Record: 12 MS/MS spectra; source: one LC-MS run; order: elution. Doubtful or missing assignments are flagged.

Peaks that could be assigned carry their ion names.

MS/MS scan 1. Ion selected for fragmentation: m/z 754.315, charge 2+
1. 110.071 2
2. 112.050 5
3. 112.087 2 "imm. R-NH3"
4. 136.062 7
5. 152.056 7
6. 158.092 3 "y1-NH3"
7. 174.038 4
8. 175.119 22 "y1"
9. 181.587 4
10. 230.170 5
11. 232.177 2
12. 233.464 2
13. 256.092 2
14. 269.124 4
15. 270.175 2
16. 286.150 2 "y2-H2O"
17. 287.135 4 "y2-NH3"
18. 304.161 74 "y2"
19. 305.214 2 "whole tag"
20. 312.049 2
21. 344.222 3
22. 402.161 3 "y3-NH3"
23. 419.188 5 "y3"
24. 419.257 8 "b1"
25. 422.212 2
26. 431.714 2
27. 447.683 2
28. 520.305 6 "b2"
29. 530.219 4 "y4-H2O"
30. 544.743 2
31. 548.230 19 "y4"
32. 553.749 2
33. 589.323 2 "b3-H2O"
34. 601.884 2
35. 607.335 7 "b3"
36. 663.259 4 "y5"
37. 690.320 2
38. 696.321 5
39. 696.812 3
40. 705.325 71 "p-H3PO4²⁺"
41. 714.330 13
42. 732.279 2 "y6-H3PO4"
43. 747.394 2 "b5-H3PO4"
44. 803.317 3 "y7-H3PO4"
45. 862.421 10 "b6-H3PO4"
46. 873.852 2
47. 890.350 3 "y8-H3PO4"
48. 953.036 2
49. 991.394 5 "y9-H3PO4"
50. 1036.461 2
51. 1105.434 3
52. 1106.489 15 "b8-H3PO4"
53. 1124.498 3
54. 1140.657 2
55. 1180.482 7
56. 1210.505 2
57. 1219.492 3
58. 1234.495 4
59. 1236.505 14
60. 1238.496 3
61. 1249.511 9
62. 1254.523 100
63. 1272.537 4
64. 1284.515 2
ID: [TMTpro]-NTSAS[Phospho]DEDER
Posterior probability: 95%
Mods: a TMTpro tag on the N-terminus and phosphorylation on S5
Formula: C49[13C]7H92N15[15N]2O29P
Explained intensity: 53%
Order taken from the database: A4-S5

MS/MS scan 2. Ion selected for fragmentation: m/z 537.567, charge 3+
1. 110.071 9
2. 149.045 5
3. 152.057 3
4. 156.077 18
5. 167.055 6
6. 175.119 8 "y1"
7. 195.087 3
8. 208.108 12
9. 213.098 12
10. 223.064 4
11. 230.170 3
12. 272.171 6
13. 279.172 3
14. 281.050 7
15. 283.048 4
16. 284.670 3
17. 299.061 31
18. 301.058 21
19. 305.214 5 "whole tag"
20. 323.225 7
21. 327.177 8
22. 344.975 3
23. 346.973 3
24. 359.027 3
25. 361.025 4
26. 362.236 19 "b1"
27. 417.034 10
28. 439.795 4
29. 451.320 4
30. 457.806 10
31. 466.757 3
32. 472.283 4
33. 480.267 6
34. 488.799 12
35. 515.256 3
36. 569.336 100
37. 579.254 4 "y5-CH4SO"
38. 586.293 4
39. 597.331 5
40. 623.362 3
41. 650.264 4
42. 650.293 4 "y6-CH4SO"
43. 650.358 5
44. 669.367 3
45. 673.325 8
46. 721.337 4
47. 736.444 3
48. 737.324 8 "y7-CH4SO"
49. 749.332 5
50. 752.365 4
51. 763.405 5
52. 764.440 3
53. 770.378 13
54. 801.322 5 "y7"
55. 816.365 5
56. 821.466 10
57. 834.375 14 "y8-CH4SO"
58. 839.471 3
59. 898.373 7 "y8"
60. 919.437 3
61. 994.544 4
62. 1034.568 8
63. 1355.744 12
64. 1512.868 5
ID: [TMTpro]-GSS[Phospho]PPSAM[Oxidation]M[Oxidation]SSR
Posterior probability: 80%
Alternatives: [TMTpro]-GS[Phospho]SPPSAM[Oxidation]M[Oxidation]SSR, 10%
The site of the modification is ambiguous.
Protein's organism: Mus musculus

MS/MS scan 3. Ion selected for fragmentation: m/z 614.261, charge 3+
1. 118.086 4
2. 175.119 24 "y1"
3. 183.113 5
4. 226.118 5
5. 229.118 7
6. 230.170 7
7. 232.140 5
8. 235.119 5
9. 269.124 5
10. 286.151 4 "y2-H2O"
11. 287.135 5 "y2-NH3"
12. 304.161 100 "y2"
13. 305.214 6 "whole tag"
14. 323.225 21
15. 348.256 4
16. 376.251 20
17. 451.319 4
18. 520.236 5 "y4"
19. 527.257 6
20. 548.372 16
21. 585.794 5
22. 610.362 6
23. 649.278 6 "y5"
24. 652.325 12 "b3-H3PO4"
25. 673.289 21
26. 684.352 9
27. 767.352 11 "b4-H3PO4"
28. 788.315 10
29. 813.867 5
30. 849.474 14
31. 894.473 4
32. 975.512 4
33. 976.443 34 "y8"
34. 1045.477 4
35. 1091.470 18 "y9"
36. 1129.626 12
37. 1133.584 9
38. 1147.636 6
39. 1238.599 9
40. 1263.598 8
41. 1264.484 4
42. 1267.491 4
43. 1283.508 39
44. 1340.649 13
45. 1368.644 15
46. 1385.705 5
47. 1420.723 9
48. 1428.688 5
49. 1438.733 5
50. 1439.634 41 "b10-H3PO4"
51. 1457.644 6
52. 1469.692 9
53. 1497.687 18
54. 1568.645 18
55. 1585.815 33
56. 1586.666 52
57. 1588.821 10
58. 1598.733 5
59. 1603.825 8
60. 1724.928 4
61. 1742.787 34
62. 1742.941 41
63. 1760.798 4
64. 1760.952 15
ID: [TMTpro]-YS[Phospho]DDGNRETDER
Posterior probability: 99%
Mods: a TMTpro tag on the N-terminus and phosphorylation on S2
Formula: C64[13C]7H111N20[15N]2O33P
Explained intensity: 31%
Protein's organism: Mus musculus
Order taken from the database: Y1-D3, G5-R7, T9-D10

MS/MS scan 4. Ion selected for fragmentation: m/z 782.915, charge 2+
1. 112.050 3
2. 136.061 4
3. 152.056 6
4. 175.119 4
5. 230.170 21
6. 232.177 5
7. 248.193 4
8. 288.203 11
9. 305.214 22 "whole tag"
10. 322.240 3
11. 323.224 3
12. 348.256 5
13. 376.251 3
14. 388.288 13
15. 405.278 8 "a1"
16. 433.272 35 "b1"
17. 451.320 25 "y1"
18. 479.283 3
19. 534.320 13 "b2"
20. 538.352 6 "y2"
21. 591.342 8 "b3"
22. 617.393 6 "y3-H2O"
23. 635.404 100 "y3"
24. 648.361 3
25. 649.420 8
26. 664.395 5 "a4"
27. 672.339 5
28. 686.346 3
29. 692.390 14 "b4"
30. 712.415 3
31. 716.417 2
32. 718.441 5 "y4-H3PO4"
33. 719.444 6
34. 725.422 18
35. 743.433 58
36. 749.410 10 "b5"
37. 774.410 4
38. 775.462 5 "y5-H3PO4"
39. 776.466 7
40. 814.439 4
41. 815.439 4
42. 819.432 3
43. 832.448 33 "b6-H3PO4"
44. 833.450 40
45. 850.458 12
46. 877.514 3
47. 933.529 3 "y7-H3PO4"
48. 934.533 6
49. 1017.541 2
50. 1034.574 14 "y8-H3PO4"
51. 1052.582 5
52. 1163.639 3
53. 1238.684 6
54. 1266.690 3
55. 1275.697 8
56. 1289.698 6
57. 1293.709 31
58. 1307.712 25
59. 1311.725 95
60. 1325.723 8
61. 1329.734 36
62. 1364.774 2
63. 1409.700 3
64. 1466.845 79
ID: [TMTpro]-QTGTGT[Phospho]PSK[TMTpro]
Posterior probability: 99%
Mods: a TMTpro tag on the N-terminus, phosphorylation on T6 and a TMTpro tag on K9
Formula: C51[13C]14H112N13[15N]4O24P
Explained intensity: 35%
Protein's organism: Mus musculus
Order taken from the database: none

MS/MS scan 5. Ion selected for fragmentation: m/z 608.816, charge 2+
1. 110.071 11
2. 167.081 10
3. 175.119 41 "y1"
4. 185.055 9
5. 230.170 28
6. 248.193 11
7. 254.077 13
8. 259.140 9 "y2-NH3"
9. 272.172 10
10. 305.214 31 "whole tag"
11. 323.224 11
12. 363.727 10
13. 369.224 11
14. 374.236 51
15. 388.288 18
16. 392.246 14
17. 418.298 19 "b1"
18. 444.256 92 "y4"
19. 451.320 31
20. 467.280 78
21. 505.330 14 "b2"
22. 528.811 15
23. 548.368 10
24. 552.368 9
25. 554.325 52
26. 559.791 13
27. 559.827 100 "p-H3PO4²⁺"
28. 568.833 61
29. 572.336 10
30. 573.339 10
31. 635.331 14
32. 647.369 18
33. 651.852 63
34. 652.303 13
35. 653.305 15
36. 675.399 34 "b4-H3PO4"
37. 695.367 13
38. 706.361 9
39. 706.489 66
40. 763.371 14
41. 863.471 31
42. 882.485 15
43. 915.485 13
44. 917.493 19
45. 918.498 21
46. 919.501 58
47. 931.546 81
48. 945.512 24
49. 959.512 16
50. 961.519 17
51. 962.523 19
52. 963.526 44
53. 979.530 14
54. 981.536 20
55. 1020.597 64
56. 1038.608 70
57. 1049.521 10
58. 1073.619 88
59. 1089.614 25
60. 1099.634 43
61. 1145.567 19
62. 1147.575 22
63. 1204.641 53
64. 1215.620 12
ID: [TMTpro]-LSTS[Phospho]PATR
Posterior probability: 85%
Alternatives: [TMTpro]-LST[Phospho]SPATR, 10%
The site of the modification is ambiguous.
Mods: a TMTpro tag on the N-terminus and phosphorylation on S4
Formula: C42[13C]7H87N12[15N]2O19P
Explained intensity: 18%
Protein's organism: Mus musculus
Order taken from the database: T3-S4, P5-T7

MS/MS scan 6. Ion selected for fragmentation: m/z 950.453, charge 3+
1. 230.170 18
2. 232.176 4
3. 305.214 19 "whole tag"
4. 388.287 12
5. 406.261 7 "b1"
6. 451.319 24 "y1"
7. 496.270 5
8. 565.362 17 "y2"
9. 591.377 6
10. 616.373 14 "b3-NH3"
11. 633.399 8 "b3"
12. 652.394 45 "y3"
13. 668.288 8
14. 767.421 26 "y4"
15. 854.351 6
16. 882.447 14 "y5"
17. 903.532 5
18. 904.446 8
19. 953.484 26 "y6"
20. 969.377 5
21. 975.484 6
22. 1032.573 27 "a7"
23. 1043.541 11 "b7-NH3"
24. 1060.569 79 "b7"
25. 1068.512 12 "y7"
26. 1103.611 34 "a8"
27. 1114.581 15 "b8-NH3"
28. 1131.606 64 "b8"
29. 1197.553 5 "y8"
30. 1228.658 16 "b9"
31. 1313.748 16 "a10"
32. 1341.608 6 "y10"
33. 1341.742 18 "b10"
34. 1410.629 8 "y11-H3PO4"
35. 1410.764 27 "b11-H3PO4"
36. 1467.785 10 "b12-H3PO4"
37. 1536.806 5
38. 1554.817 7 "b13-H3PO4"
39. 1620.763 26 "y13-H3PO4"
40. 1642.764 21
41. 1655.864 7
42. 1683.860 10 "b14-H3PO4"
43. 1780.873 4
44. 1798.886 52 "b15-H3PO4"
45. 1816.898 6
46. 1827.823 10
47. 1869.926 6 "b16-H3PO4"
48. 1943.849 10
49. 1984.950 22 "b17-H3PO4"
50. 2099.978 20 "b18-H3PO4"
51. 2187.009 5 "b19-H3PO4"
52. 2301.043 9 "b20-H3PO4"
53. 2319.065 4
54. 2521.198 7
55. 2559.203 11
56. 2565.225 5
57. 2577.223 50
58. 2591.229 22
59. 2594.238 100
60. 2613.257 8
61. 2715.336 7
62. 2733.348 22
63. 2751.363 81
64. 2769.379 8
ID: [TMTpro]-TARPNSEAPLS[Phospho]GSEDADDSNK[TMTpro]
Posterior probability: 95%
Alternatives: [TMTpro]-TARPNSEAPLSGS[Phospho]EDADDSNK[TMTpro], 5%
The site of the modification is ambiguous.
Mods: a TMTpro tag on the N-terminus, phosphorylation on S11 and a TMTpro tag on K21
Formula: C101[13C]14H188N29[15N]4O48P
Explained intensity: 60%
Protein's organism: Mus musculus
Order taken from the database: A2-R3, P4-E7, G12-S13

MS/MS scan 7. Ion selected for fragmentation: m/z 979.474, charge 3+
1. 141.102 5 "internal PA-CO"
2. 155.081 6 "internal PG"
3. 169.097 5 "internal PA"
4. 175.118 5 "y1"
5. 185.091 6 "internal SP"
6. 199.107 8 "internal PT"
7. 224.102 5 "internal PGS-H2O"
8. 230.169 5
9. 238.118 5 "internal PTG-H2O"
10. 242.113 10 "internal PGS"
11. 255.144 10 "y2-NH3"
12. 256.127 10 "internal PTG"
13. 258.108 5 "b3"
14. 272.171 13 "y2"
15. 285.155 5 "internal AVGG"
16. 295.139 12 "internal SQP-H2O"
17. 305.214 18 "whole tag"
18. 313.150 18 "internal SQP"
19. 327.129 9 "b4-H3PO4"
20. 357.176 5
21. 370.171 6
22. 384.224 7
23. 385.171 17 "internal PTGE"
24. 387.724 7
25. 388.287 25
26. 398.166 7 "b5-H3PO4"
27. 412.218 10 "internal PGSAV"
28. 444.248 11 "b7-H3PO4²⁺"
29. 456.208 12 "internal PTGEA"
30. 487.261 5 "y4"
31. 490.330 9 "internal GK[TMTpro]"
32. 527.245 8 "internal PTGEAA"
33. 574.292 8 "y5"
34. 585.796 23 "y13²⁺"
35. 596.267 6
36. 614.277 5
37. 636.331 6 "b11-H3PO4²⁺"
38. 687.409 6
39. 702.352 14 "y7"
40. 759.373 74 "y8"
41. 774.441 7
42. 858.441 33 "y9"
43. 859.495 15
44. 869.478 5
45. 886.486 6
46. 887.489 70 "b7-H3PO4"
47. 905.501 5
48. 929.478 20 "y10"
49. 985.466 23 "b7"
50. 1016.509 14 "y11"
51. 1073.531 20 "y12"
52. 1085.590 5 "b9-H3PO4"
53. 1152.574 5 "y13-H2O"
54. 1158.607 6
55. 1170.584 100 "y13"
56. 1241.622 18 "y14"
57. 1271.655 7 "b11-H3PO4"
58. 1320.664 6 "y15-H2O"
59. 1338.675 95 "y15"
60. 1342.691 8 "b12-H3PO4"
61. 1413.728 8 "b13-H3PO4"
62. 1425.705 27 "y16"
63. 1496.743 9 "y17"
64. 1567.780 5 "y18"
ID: [Acetyl]-ASGS[Phospho]AGK[TMTpro]PTGEAASPAPGSAVGGASSQPR
Posterior probability: 90%
Alternatives: [Acetyl]-AS[Phospho]GSAGK[TMTpro]PTGEAASPAPGSAVGGASSQPR, 5%
The site of the modification is ambiguous.
Mods: acetylation on the N-terminus, phosphorylation on S4 and a TMTpro tag on K7
Formula: C112[13C]7H196N35[15N]2O47P
Explained intensity: 88%
Protein's organism: Mus musculus
Order taken from the database: A1-G3, S4-K7, P8-E11, G23-A24, S26-Q27

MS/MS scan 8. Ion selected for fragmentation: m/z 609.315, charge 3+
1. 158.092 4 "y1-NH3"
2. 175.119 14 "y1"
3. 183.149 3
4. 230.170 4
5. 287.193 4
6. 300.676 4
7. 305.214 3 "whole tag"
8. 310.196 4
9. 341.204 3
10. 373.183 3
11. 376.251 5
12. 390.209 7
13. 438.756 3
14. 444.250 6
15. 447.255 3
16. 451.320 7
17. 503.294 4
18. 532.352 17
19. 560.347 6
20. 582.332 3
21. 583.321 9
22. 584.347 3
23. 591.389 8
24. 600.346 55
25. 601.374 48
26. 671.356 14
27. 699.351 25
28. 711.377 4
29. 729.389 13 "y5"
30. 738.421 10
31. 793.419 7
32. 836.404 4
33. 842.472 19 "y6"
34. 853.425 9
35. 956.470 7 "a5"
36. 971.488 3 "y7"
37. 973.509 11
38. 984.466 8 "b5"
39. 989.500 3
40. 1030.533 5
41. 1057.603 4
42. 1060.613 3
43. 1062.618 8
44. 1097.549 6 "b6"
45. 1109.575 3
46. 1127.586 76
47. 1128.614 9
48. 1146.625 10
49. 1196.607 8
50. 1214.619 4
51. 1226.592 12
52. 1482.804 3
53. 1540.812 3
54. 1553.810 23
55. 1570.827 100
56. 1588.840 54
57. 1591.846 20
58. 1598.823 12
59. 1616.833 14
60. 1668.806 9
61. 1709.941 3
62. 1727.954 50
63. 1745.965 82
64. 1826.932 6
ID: [TMTpro]-C[Carbamidomethyl]YNIELMLFYR
Posterior probability: 50%

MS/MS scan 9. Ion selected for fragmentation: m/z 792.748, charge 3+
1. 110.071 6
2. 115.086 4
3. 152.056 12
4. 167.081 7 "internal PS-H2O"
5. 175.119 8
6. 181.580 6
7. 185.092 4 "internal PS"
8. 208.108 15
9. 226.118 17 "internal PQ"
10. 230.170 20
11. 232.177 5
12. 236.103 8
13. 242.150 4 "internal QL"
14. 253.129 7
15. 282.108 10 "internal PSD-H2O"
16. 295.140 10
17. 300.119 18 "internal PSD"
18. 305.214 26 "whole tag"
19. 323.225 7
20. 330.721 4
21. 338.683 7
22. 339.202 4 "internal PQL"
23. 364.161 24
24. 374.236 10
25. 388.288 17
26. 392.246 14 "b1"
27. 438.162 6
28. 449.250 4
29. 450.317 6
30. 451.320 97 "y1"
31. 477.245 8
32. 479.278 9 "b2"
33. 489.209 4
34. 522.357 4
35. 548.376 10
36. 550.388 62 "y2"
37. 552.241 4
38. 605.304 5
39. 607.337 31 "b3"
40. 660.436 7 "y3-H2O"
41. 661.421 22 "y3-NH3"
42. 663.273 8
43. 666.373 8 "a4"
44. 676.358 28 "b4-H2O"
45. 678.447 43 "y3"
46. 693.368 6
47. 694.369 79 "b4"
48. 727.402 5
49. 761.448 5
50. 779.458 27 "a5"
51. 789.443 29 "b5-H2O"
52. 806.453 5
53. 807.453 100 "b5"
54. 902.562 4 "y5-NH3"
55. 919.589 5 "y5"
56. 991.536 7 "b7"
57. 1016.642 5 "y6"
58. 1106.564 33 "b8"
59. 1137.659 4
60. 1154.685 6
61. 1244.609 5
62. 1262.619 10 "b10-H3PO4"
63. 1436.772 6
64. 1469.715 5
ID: [TMTpro]-SSQSLPSDSS[Phospho]PQLQVK[TMTpro]
Posterior probability: 75%
Alternatives: [TMTpro]-SSQSLPSDS[Phospho]SPQLQVK[TMTpro], 25%
The site of the modification is ambiguous.
Protein's organism: Mus musculus

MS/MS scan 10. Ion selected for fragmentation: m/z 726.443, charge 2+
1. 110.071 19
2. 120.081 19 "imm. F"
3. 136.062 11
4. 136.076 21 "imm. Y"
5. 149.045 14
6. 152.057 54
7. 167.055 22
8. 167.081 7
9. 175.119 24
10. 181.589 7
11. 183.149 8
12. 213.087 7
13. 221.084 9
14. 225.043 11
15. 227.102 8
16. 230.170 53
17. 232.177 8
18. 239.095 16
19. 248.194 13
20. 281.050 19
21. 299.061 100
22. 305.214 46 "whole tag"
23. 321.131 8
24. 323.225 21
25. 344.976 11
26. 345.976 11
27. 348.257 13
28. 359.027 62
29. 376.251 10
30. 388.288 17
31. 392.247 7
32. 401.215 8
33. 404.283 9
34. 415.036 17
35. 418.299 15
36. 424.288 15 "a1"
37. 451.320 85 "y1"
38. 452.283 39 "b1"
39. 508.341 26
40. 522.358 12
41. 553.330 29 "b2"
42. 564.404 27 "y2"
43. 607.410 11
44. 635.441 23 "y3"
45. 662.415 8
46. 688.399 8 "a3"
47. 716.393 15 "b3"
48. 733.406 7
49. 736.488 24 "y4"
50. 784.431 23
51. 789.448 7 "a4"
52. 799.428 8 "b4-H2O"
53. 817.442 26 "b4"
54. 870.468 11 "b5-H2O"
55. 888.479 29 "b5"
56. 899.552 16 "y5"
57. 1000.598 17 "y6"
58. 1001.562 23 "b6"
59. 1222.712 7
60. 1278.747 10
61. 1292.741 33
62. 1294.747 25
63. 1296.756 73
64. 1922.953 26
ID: [TMTpro]-FTYTALK[TMTpro]
Posterior probability: 99%
Mods: a TMTpro tag on the N-terminus and a TMTpro tag on K7
Formula: C57[13C]14H112N10[15N]4O17
Explained intensity: 36%
Protein's organism: Mus musculus
Order taken from the database: none

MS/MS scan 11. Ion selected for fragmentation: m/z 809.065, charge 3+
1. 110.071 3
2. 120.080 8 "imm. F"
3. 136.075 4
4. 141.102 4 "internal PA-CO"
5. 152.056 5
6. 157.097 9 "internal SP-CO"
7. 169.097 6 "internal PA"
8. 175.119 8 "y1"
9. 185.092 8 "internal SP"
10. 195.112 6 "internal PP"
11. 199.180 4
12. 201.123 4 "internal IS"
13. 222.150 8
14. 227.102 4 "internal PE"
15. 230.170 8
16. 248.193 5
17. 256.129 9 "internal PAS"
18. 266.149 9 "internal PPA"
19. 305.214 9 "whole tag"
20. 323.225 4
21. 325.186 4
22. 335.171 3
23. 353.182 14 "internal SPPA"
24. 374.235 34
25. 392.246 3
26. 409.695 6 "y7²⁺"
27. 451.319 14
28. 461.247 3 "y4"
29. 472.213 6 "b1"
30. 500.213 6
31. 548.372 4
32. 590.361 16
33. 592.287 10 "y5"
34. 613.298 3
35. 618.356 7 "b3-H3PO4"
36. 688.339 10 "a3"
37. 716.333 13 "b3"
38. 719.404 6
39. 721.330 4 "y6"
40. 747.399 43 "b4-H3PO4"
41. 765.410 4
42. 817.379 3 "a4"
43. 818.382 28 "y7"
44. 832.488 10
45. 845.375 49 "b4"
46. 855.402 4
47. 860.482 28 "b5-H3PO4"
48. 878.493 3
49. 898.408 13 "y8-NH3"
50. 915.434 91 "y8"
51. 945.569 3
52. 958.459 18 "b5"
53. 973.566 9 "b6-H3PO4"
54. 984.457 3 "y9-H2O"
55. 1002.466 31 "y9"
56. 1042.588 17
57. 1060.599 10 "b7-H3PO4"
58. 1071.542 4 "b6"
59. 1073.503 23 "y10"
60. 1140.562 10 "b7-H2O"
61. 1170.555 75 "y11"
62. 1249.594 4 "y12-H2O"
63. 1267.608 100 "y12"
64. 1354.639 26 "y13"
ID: [TMTpro]-S[Phospho]PFEIISPPASPPEMTGQR
Posterior probability: 99%
Mods: a TMTpro tag on the N-terminus and phosphorylation on S1
Formula: C98[13C]7H167N24[15N]2O35PS
Explained intensity: 81%
Protein's organism: Mus musculus
Order taken from the database: P2-F3, T16-Q18

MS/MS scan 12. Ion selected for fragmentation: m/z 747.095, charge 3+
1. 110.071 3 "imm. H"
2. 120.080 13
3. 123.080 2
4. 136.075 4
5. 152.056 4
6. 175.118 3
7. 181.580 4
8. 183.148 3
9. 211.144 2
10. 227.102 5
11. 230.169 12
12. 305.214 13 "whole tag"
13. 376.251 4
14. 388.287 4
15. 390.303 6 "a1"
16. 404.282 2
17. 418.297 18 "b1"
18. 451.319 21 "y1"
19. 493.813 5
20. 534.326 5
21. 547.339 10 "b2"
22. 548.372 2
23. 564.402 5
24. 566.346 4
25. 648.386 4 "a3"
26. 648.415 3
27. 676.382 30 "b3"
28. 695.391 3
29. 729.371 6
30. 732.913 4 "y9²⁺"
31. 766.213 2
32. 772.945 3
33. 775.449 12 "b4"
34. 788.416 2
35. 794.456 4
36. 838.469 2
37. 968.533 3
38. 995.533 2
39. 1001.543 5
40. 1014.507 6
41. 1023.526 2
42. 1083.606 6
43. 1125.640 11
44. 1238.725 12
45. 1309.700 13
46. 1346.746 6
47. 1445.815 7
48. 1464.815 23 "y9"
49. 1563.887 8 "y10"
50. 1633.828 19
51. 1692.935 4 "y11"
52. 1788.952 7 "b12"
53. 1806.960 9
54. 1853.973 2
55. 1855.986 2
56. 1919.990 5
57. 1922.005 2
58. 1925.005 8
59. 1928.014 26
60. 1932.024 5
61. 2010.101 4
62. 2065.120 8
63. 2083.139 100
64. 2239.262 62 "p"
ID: [TMTpro]-LEEVLAIRT[Phospho]IHEK[TMTpro]
Posterior probability: 90%
Mods: a TMTpro tag on the N-terminus, phosphorylation on T9 and a TMTpro tag on K13
Formula: C85[13C]14H170N21[15N]4O30P
Explained intensity: 37%
Protein's organism: Mus musculus
Order taken from the database: L5-E12

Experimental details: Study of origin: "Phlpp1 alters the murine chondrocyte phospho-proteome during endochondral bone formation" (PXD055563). Sample organism: Mus musculus. Experimental condition: material: chondrocytes; extract: phosphopeptide enriched (Fe-NTA); fraction: 09. Digestion protease: trypsin. The instrument used was Orbitrap Fusion Lumos.